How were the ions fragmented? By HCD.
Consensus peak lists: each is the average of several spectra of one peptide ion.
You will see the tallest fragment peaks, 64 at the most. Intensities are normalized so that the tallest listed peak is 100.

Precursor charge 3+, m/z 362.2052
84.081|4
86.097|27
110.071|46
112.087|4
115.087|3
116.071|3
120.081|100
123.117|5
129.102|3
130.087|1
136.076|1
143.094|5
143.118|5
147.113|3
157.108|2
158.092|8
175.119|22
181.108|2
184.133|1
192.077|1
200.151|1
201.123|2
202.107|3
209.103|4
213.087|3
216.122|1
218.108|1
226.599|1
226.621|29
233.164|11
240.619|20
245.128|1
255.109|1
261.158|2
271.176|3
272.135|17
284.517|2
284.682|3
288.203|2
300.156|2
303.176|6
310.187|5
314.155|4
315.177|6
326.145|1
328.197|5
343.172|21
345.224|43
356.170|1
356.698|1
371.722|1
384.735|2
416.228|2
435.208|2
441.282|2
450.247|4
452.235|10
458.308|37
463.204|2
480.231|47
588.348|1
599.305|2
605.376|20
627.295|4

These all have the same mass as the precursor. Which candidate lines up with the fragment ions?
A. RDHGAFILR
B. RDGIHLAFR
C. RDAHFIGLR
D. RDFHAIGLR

C, sequence RDAHFIGLR. Counting the matched b and y ions gives 3 for A, 2 for B, 12 for C and 7 for D.

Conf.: very high
Identified fragments: 175.119 -> y1 +R, 288.203 -> y2 +L, 345.224 -> y3 +G, 458.308 -> y4 +I, 605.376 -> y5 +F, 371.722 -> y6 2+ +H, 272.135 -> b2 +RD, 343.172 -> b3 +A, 480.231 -> b4 +H, 240.619 -> b4 2+, 627.295 -> b5 +F, 314.155 -> b5 2+, 157.108 -> y1-H2O, 158.092 -> y1-NH3, 271.176 -> y2-NH3, 328.197 -> y3-NH3, 441.282 -> y4-NH3, 588.348 -> y5-NH3, 255.109 -> b2-NH3, 326.145 -> b3-NH3, 463.204 -> b4-NH3, 315.177 -> a3, 452.235 -> a4, 599.305 -> a5, 181.108 -> AH-CO internal, 209.103 -> AH internal, 233.164 -> FI-CO internal, 261.158 -> FI internal, 356.170 -> AHF internal, 86.097 -> Imm-L/I, 110.071 -> Imm-H, 112.087 -> Imm-R-NH3, 120.081 -> Imm-F